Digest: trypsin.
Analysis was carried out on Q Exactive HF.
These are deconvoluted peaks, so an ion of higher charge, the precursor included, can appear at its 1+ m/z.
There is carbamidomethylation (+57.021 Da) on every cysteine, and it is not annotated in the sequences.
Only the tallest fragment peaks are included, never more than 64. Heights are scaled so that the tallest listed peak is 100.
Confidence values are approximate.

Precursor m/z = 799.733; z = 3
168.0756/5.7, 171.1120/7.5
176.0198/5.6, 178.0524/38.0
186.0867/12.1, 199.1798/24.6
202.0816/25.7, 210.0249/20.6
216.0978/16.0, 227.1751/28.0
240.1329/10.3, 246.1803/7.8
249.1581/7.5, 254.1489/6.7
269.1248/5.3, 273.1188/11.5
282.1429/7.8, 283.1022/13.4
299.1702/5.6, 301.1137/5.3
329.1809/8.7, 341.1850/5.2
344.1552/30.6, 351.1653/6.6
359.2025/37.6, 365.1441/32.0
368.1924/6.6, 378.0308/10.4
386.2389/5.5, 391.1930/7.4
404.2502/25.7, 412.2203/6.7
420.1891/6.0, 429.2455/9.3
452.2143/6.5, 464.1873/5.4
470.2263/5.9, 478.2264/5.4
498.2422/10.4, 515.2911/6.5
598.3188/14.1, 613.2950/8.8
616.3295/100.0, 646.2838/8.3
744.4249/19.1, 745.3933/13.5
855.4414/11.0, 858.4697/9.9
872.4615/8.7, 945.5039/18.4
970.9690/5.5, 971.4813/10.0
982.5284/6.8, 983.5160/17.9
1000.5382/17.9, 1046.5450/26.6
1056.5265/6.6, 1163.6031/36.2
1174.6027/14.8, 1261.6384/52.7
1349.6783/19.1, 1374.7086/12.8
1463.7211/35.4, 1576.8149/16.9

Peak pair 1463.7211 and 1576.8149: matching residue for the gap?
Peak-to-peak difference 113.0938; matches leucine or isoleucine (L/I), residue mass 113.0841.

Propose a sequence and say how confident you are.
- ASQGISNYLNWYQQKPDGTVK - 99%

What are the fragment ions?
y2 = 246.18, y4 = 404.25, y6 = 616.33, y7 = 744.42, y9 = 1000.54, y10 = 1163.60, y11 = 1349.68, y12 = 1463.72, y13 = 1576.81, y16 2+ = 970.97, b4 = 344.16, y4-H2O = 386.24, y6-H2O = 598.32, y9-H2O = 982.53, y9-NH3 = 983.52, b3-H2O = 269.12, int(SQG) = 273.12, int(QGI) = 299.17, int(SNY) = 365.14, int(NYL) = 391.19, int(YQQ) = 420.19, int(PDGTV) = 470.23, int(ISNY) = 478.23

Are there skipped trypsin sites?
Missed sites: 0.

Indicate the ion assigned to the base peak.
m/z 616.3295 is assigned as y6, that is, the last 6 residues (PDGTVK), charge 1+.

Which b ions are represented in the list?
b4.

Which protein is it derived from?
Ig-like domain-containing protein (I6L991), residues 45 to 65; it is shared, with other genes numbering 1.